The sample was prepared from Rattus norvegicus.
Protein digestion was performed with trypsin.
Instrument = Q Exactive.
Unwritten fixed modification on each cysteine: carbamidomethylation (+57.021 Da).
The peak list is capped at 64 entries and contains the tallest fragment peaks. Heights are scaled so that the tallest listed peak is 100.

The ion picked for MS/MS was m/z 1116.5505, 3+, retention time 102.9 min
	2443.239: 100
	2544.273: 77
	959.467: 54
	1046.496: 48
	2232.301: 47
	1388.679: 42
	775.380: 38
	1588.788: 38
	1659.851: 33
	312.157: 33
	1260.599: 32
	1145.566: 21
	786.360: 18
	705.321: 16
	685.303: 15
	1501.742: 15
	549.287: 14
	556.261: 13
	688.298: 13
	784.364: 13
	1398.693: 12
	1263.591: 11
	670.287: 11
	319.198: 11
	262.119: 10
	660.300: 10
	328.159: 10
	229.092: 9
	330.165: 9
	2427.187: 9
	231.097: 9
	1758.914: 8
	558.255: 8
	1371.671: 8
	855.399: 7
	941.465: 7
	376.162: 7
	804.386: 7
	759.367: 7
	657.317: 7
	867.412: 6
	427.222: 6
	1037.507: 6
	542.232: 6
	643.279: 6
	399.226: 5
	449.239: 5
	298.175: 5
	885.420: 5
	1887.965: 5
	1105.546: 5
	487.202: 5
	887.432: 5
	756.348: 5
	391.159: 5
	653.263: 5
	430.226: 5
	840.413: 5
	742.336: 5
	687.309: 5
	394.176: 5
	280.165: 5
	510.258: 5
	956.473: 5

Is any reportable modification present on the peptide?
The answer is no.

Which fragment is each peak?
mz,ion
2443.24,y23
2544.27,y24
959.47,y9
1046.50,y10
1388.68,y13
775.38,y7
1588.79,y15
1659.85,y16
312.16,b3-H2O
1260.60,y12
1145.57,y11
705.32,b6
685.30,internal PLSEEE
549.29,y5
556.26,internal PLSEE
688.30,b6-NH3
319.20,y3
262.12,internal FN
328.16,internal NNV
229.09,internal NN
330.17,b3
231.10,internal TE
1758.91,y17
1371.67,y13-NH3
941.47,y9-H2O
376.16,internal FNN
804.39,b7
399.23,internal TPLS
298.18,internal VTP
1887.97,y18
487.20,internal EEEV
887.43,b8-H2O
391.16,internal EFN
430.23,y4-H2O
687.31,b6-H2O
280.17,internal VTP-H2O

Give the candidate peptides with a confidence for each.
VTEFNNVTPLSEEEVASIKDVSPSPETETAK (near certain)

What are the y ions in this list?
y3, y5, y7, y9, y10, y11, y12, y13, y15, y16, y17, y18, y23 and y24.

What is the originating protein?
Microtubule-associated protein 4 (Map4, Q5M7W5), residues 499 to 529.